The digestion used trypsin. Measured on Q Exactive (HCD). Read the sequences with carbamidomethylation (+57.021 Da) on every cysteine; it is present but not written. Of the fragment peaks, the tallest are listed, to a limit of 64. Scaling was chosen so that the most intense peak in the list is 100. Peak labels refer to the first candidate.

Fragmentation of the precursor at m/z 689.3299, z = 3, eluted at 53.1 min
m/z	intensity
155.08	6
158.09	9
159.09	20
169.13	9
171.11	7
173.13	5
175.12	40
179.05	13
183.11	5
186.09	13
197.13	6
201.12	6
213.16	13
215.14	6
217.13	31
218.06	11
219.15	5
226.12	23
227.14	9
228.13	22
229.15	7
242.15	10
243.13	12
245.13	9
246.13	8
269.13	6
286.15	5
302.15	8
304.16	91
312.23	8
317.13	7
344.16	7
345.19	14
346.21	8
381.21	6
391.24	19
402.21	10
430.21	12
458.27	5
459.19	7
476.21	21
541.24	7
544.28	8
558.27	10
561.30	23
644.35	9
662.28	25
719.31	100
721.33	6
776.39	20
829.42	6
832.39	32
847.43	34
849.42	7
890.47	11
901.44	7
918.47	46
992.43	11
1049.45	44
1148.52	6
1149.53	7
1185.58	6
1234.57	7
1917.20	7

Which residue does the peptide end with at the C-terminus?
Arginine [R].

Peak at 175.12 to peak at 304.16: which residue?
The observed gap, 129.04, agrees with the residue mass of glutamate (E), 129.04.

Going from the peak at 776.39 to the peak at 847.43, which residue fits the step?
The residue mass of alanine (A) is 71.04, which matches the gap of 71.04.

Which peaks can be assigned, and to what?
175.12 (y1), 304.16 (y2), 476.21 (y4), 719.31 (y6), 832.39 (y7), 992.43 (y8), 1049.45 (y9), 1148.52 (y10), 776.39 (b8), 847.43 (b9), 918.47 (b10), 158.09 (y1-NH3), 286.15 (y2-H2O), 459.19 (y4-NH3), 829.42 (b9-H2O), 901.44 (b10-NH3), 890.47 (a10), 171.11 (int AV), 186.09 (int GGA), 218.06 (int GC), 228.13 (int AVG), 242.15 (int AAV), 317.13 (int VGC), 430.21 (int VGCI), 159.09 (immonium W), 1149.53 (y10 isotope)

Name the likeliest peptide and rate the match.
KLFDASGGAAVGCIGWGDER [very high]

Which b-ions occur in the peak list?
b8, b9 and b10.